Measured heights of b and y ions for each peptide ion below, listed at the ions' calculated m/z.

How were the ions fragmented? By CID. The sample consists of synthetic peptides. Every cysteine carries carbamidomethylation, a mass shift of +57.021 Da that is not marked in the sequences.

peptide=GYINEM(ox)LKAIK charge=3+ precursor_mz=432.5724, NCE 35
[1036.513,1] b9; [965.476,1] b8; [962.534,1] y8; [848.491,1] y7; [837.381,1] b7; [724.297,1] b6
[719.448,1] y6; [619.844,1] y10²⁺; [577.262,1] b5; [575.302,1] b10²⁺; [572.413,1] y5; [538.313,100] y9²⁺
[518.760,1] b9²⁺; [481.771,35] y8²⁺; [459.329,1] y4; [448.219,1] b4; [424.749,4] y7²⁺; [360.228,1] y6²⁺
[334.176,5] b3; [331.234,1] y3; [286.710,1] y5²⁺; [260.197,1] y2; [230.168,1] y4²⁺; [221.092,14] b2
[166.121,1] y3²⁺; [147.113,1] y1; [130.602,1] y2²⁺

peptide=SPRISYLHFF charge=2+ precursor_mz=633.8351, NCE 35
[1101.584,1] b9; [1082.578,1] y8; [954.516,23] b8; [926.477,1] y7; [817.457,45] b7; [813.393,1] y6
[726.361,1] y5; [704.373,6] b6; [590.319,1] y9²⁺; [563.298,3] y4; [551.296,98] b9²⁺; [541.309,2] b5
[477.761,100] b8²⁺; [463.742,26] y7²⁺; [454.277,1] b4; [450.214,10] y3; [409.232,1] b7²⁺; [407.200,1] y6²⁺
[352.690,1] b6²⁺; [341.193,1] b3; [313.155,9] y2; [271.158,1] b5²⁺

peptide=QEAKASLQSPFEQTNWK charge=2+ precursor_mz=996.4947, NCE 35
[1845.877,1] b16; [1734.881,1] y15; [1663.844,1] y14; [1659.797,2] b15; [1545.754,5] b14; [1535.749,43] y13
[1464.712,43] y12; [1444.707,5] b13; [1377.680,28] y11; [1316.648,9] b12; [1264.596,40] y10; [1187.605,4] b11
[1136.537,100] y9; [1049.505,80] y8; [1040.537,1] b10; [952.452,8] y7; [943.484,22] b9; [932.465,11] y16²⁺
[923.442,24] b16²⁺; [867.944,86] y15²⁺; [856.452,18] b8; [832.426,15] y14²⁺; [805.384,16] y6; [773.381,2] b14²⁺
[768.378,2] y13²⁺; [732.859,1] y12²⁺; [728.394,10] b7; [689.344,1] y11²⁺; [676.341,25] y5; [632.801,1] y10²⁺
[615.310,10] b6; [594.306,2] b11²⁺; [548.283,13] y4; [528.278,6] b5; [525.256,1] y8²⁺; [472.246,2] b9²⁺
[457.241,5] b4; [447.235,7] y3; [428.730,1] b8²⁺; [333.192,5] y2; [329.146,5] b3

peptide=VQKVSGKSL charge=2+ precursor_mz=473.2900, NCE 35
[846.504,3] y8; [814.478,12] b8; [727.446,41] b7; [718.446,100] y7; [599.351,4] b6; [590.351,54] y6
[542.330,10] b5; [491.282,43] y5; [455.298,72] b4; [423.756,19] y8²⁺; [407.743,83] b8²⁺; [404.250,12] y4
[364.227,27] b7²⁺; [359.727,20] y7²⁺; [356.229,13] b3; [347.229,5] y3; [300.179,4] b6²⁺; [295.679,2] y6²⁺
[246.145,2] y5²⁺; [228.152,46] b4²⁺; [228.134,46] b2; [219.134,22] y2

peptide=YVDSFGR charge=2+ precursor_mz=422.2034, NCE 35
[680.336,3] y6; [669.288,1] b6; [612.266,1] b5; [581.268,100] y5; [466.241,7] y4; [465.198,2] b4
[379.209,4] y3; [378.166,6] b3; [340.672,1] y6²⁺; [291.138,1] y5²⁺; [263.139,35] b2; [232.140,2] y2
[175.119,1] y1